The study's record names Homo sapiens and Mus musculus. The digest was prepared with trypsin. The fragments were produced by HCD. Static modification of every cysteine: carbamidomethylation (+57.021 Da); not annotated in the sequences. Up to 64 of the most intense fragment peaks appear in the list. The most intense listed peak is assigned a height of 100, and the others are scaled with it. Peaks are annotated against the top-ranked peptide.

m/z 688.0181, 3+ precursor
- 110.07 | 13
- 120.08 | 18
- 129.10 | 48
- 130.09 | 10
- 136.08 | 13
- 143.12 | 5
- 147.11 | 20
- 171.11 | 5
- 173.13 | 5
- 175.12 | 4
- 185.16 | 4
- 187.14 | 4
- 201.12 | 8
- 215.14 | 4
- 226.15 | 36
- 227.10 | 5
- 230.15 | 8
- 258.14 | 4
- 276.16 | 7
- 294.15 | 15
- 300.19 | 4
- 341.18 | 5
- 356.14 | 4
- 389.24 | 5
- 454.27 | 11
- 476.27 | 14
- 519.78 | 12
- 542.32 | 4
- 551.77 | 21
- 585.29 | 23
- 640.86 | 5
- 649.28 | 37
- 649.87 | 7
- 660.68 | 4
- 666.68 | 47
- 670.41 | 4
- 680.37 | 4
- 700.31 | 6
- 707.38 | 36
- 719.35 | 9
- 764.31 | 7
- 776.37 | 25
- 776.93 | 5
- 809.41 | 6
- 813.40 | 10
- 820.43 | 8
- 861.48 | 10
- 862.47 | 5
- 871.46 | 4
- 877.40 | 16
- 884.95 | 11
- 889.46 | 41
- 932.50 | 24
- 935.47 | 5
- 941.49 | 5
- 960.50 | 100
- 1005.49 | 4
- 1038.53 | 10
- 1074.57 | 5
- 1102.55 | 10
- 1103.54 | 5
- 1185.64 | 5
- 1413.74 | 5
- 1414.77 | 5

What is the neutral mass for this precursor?
By the relation M = (m/z − 1.00728) × 3, M is 2061.032 Da.

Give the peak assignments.
120.08 = imm. F, 129.10 = y1-H2O, 130.09 = y1-NH3, 143.12 = int. GL-CO, 147.11 = y1, 171.11 = int. GL, 226.15 = int. PK, 227.10 = int. PE, 230.15 = y2-CH4SO, 294.15 = y2, 356.14 = int. PEE, 454.27 = int. PKLD, 519.78 = y9-CH4SO^2+, 551.77 = y9^2+, 585.29 = y5-CH4SO, 640.86 = b11-H2O^2+, 649.28 = y5, 649.87 = b11^2+, 666.68 = parent-CH4SO^3+, 700.31 = y6-CH4SO, 707.38 = b12^2+, 719.35 = b5, 764.31 = y6, 776.37 = b6, 813.40 = y7-CH4SO, 820.43 = b14^2+, 871.46 = y15^2+, 877.40 = y7, 884.95 = b15^2+, 889.46 = b7, 932.50 = a8, 941.49 = y8-CH4SO, 960.50 = b8, 1005.49 = y8, 1102.55 = y9, 1185.64 = b10, 1413.74 = b12

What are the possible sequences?
#1 [Acetyl]-MFRIEGLAPKLDPEEM[Oxidation]K: secure, 99%

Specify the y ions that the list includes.
y1, y2, y5, y6, y7, y8, y9 and y15.

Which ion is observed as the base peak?
m/z 960.50 corresponds to b8, i.e. the first 8 residues (MFRIEGLA), charge 1+.